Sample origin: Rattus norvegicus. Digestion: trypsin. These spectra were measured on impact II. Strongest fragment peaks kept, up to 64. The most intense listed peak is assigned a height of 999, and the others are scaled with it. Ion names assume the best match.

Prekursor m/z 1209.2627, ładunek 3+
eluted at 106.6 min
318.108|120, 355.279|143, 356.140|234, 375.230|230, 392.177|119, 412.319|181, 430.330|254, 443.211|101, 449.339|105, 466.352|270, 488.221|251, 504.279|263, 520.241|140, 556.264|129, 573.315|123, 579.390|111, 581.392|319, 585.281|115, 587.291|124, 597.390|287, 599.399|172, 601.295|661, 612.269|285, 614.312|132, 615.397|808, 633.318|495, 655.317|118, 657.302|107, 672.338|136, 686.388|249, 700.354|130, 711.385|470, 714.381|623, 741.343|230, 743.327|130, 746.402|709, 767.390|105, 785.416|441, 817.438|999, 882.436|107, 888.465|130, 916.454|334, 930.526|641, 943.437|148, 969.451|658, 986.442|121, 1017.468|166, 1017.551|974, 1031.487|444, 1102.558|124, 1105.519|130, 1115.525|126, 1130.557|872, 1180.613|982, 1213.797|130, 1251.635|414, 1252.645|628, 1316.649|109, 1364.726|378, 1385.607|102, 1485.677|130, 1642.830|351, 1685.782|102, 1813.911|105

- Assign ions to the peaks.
  - 375.230: y3 +ISR
- 504.279: y4 +E
- 633.318: y5 +E
- 746.402: y6 +L
- 817.438: y7 +A
- 930.526: y8 +I
- 1017.551: y9 +S
- 1180.613: y10 +Y
- 1251.635: y11 +A
- 1364.726: y12 +L
- 1642.830: y14 +DY
- 318.108: b3 +MGE
- 488.221: b5 +LG
- 601.295: b6 +L
- 714.381: b7 +L
- 785.416: b8 +A
- 916.454: b9 +M
- 1031.487: b10 +D
- 1130.557: b11 +V
- 1485.677: b14 +PEE
- 1685.782: b16 +LS
- 686.388: a7
- 888.465: a9
- 1102.558: a11
- 356.140: int(PEE)
- 392.177: int(LDY)
- 443.211: int(ALEE)
- 1252.645: y11+i

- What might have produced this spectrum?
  {"MGELGLLAMDVPEELSGAGLDYLAYSIALEEISR": 0.99}